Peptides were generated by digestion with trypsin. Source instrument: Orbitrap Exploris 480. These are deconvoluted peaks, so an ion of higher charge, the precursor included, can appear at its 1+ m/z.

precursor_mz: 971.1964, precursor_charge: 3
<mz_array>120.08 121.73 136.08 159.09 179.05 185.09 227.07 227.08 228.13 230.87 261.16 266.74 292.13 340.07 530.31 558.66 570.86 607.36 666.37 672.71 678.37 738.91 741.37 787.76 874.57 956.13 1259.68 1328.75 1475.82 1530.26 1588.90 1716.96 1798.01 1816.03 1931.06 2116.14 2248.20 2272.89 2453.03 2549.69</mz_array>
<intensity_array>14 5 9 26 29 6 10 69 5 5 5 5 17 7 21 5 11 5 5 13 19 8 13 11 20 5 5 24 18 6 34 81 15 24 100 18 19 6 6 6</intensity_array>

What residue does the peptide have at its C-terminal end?
Cysteine, C.

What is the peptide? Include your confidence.
(tmtpro)-K(tmtpro)HPNQDFLQVDTTNILFIC(cam) - confident

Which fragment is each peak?
120.08  imm. F
179.05  y1
228.13  internal QV
261.16  internal FL
292.13  y2
607.36  b5²⁺
874.57  b2
1328.75  b6
1475.82  b7
1588.90  b8
1716.96  b9
1798.01  b10-H2O
1816.03  b10
1931.06  b11
2116.14  b13-NH3

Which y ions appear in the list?
y1 and y2.

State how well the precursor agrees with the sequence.
The expected m/z is 971.1926, making the error +3.9 ppm.